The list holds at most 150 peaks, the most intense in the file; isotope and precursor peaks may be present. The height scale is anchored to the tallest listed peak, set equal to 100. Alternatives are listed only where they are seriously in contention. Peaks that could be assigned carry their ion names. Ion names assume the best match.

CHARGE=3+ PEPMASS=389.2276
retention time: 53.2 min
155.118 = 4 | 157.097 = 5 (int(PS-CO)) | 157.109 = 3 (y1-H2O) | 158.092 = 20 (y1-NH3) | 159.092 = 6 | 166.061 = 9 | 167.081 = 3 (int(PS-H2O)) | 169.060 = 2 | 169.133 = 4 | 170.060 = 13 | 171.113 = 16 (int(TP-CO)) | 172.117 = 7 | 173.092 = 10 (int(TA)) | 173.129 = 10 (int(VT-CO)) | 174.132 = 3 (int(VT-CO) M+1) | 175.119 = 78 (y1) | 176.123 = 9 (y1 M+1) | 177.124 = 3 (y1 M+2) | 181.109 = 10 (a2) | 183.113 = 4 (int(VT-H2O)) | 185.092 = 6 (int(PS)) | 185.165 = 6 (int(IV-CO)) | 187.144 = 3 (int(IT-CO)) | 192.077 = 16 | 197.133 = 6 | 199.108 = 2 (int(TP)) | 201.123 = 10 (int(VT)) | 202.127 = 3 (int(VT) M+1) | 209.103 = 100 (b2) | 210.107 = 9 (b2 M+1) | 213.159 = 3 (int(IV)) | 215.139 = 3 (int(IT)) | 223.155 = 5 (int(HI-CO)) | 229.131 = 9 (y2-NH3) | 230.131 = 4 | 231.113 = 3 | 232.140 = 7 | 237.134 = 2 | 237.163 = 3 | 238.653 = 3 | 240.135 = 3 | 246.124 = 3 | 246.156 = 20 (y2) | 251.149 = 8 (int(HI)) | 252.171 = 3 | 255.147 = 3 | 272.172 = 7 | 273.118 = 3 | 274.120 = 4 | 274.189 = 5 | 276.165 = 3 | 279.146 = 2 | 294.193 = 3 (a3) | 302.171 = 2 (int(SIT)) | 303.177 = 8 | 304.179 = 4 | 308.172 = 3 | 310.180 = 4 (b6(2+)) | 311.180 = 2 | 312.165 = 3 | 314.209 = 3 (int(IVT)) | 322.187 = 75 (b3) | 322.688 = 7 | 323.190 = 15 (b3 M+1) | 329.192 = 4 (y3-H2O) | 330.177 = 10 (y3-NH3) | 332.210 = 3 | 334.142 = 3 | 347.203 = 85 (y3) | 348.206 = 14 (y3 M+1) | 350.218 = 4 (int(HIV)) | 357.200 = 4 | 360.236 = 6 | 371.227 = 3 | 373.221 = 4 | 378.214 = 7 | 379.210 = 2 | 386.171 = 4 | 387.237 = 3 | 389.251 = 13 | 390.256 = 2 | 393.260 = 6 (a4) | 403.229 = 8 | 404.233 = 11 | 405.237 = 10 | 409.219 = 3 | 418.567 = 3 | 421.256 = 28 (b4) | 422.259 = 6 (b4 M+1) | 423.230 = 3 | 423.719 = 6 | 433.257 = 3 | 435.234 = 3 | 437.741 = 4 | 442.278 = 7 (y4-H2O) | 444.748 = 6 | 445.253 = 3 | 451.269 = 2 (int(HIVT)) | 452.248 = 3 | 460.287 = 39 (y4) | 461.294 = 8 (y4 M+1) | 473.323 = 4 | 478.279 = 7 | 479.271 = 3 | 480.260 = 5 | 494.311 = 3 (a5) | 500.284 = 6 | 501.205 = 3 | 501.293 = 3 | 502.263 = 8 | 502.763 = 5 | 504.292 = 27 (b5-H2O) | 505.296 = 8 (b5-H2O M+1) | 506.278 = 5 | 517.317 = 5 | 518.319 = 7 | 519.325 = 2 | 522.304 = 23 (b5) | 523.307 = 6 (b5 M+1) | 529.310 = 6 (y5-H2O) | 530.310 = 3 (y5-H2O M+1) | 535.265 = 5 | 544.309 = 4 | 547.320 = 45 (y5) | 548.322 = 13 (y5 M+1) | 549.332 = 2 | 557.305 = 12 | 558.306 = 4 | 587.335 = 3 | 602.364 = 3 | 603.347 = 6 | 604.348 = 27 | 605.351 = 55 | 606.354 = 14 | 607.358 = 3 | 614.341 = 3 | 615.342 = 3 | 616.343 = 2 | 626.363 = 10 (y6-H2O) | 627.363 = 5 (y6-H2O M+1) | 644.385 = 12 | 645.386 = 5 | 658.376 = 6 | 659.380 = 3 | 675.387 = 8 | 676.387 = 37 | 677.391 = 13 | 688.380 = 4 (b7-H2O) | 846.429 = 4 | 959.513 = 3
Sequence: AHIVTPSITAR
Chance of being right: 0.99
Molecular formula: C51H88N16O15; Theoretical neutral mass: 1164.6615 Da; Mass error: -0.5 ppm; Matched intensity: 59%; Bond coverage: 9 of 10; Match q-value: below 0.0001; From protein: Malate dehydrogenase (SPO2932, Q5LPB6)

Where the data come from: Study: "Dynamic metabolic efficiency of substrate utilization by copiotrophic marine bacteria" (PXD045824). Species in the dataset: Alteromonas macleodii and Ruegeria pomeroyi DSS-3. Experimental condition: strain: DSS-3; material: cells; medium: glucose + acetate. Cleavage enzyme: trypsin. Instrument | Orbitrap Fusion.